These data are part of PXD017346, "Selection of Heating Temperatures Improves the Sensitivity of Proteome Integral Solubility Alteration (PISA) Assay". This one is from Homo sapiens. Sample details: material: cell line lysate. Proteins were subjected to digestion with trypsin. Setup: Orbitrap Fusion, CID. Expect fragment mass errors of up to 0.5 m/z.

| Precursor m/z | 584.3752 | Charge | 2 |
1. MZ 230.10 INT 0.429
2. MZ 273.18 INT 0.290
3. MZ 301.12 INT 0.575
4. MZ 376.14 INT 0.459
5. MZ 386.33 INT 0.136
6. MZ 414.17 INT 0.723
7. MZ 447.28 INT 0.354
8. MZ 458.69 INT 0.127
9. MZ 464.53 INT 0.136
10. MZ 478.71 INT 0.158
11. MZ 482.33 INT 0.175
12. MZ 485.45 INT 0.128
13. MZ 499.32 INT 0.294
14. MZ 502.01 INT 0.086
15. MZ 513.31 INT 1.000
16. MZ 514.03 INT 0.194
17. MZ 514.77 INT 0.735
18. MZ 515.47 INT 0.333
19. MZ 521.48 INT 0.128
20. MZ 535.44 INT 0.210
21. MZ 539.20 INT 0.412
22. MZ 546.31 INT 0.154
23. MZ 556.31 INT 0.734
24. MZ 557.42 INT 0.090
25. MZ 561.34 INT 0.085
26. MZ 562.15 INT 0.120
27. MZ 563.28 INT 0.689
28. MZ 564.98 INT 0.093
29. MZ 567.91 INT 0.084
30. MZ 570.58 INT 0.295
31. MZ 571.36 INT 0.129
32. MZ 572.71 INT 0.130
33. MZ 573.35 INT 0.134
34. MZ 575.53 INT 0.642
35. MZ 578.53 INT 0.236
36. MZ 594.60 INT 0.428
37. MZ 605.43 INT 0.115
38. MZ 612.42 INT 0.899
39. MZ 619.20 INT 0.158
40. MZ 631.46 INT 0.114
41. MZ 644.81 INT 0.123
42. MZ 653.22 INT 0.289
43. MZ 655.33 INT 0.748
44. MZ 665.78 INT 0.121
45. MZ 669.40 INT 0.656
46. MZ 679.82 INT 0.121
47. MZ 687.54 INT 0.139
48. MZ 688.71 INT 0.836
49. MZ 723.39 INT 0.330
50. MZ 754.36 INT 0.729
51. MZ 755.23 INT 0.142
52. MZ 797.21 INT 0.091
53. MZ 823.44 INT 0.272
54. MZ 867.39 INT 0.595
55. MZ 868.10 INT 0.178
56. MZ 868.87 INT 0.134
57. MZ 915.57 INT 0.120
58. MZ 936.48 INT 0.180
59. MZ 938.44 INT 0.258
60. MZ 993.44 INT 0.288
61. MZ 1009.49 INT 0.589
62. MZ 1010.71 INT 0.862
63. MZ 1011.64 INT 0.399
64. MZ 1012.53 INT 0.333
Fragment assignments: y(5) (499.32) | y(6) +G (556.31) | y(7) +V (655.33) | y(8) +V (754.36) | y(9) +L (867.39) | b(1) +[+229.1629]-A (301.12) | b(2) +L (414.17) | b(3) +V (513.31) | b(4) +V (612.42) | b(5) +G (669.40) | b(7) +PG (823.44) | b(8) +L (936.48) | b(9) +G (993.44) | a(1) (273.18) | a(2) (386.33) | precursor-H2O²⁺ (575.53) | y(6)+i (557.42) | y(8)+i (755.23)
Peptide: [+229.1629]-ALVVGPGLGR
Est. probability: 0.99
Other contenders: nothing close
Elemental formula: C50[13C]4H95N14[15N]O13; Monoisotopic mass: 1166.7338 Da; Mass error: +1.7 ppm; Share of listed intensity explained: 43%; Bonds covered: 8 of 9; Protein: ATP-dependent (S)-NAD(P)H-hydrate dehydratase (NAXD, Q8IW45); Location: 147-156; Precursor neutral mass: 1166.736 Da; Cleavage: one end was not made by the enzyme; Residues the ladder does not order: P6-G7